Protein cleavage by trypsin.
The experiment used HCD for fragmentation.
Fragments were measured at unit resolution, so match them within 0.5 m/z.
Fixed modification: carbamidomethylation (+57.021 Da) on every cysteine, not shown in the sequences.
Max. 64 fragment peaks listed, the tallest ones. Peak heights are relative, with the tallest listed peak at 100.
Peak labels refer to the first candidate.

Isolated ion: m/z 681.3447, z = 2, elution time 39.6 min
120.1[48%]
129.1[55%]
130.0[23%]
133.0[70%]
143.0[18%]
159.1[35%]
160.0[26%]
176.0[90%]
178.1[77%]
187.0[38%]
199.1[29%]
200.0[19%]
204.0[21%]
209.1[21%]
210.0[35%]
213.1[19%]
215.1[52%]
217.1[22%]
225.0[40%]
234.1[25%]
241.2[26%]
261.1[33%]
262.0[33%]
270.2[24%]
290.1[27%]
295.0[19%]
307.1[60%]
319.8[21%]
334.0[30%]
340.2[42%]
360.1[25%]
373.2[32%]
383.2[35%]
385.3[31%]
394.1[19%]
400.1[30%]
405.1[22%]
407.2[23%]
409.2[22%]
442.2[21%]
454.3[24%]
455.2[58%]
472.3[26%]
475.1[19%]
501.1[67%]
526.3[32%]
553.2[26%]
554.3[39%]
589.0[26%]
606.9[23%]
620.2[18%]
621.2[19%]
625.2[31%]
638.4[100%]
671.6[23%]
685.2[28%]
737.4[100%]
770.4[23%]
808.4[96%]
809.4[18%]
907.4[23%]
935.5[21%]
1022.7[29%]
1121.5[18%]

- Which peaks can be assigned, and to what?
  213.1,a2
241.2,b2
340.2,b3
400.1,y3
454.3,y8^2
455.2,b4
526.3,a5
554.3,b5
621.2,y5-NH3
625.2,b6
638.4,y5
737.4,y6
808.4,y7
809.4,y7 M+1
907.4,y8
1022.7,y9
1121.5,y10

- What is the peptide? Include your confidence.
    (pyro)-QEVDVAVHTPQR (prob. 0.99)

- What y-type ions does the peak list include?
  y3, y5, y6, y7, y8, y9 and y10.